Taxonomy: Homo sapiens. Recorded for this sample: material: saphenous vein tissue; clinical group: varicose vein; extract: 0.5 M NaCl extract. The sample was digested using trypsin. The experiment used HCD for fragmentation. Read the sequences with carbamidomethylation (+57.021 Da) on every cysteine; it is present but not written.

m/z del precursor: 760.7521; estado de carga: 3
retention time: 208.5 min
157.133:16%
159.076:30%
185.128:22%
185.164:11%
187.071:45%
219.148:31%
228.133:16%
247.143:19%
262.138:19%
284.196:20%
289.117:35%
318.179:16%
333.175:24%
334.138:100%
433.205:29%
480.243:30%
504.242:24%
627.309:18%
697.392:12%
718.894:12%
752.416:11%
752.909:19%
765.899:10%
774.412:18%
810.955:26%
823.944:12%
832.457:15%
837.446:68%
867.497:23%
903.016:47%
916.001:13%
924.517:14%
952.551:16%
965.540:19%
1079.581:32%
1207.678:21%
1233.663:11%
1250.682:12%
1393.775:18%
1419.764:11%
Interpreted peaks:
262.14 y2
333.18 y3
480.24 y4
627.31 y5
837.45 y7
965.54 y8
1079.58 y9
1250.68 y10
718.89 y12(2+)
832.46 y14(2+)
924.52 y16(2+)
187.07 b2
334.14 b3
433.21 b4
504.24 b5
1233.66 y10-NH3
1419.76 y12-NH3
774.41 y13-NH3(2+)
823.94 y14-NH3(2+)
916.00 y16-NH3(2+)
159.08 a2
157.13 internal AI-CO
185.13 internal AI
219.15 internal FV-CO
228.13 internal VQ
247.14 internal FV
284.20 internal VAI
318.18 internal AFV
What it could be:
- DAFVAIVQSVK(carb)NKPLFFADK (confidence 95%)
Error: +1.3 ppm | Bond coverage: 14 of 19 | Protein's organism: Homo sapiens | Precursor neutral mass: 2279.234 Da | Stretches of unproven order: D1-A2, V7-Q8, S9-V10, P14-L15, D19-K20